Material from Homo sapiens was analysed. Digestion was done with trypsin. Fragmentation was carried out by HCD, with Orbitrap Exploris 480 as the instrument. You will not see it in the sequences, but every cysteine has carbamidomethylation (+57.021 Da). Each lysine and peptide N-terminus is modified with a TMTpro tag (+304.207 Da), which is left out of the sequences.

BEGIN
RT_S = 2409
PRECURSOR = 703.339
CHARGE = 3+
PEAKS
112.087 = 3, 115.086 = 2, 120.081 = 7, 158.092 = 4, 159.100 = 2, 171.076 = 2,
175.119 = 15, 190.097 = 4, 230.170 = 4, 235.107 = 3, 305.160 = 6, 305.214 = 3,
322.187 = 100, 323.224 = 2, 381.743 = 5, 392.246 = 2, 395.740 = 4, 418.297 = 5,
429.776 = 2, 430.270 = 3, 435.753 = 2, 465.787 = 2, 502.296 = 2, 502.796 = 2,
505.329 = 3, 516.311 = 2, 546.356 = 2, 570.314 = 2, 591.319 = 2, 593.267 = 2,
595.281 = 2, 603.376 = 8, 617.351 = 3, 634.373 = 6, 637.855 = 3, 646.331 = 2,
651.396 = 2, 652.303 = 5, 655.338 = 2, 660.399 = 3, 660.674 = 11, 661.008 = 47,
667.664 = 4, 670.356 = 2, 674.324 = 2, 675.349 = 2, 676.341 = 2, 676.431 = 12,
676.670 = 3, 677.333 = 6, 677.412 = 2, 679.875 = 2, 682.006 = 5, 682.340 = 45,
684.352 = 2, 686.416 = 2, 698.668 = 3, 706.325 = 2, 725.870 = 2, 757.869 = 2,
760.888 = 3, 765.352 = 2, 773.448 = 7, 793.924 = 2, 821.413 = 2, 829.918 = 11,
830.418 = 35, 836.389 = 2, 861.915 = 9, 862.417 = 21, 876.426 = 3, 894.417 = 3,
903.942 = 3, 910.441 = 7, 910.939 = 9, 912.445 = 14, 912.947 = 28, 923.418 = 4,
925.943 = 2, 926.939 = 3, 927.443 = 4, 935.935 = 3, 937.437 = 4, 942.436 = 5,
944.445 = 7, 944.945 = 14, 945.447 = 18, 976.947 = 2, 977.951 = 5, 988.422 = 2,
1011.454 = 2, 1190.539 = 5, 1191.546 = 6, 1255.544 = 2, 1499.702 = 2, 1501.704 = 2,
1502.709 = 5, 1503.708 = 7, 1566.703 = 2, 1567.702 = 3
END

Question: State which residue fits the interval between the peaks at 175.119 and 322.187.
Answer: The peaks are 147.068 apart, matching phenylalanine (F) with residue mass 147.068.

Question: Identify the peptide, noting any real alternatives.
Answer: SLERPM[Oxidation]SSASM[Oxidation]ASDFR
How sure: very strong, 99%

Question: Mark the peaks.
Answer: 175.119 y(1), 322.187 y(2), 595.281 y(5), 392.246 b(1), 505.329 b(2), 634.373 b(3), 395.740 b(4)++, 158.092 y(1)-NH3, 305.160 y(2)-NH3, 765.352 y(7)-CH4SO, 836.389 y(8)-CH4SO, 923.418 y(9)-CH4SO, 773.448 b(4)-NH3, 435.753 b(5)-NH3++, 682.006 parent-CH4SO+++, 112.087 immonium R-NH3, 120.081 immonium F, 305.214 whole tag

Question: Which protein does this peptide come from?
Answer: Sorbin and SH3 domain-containing protein 2 (SORBS2, O94875), residues 239 to 254.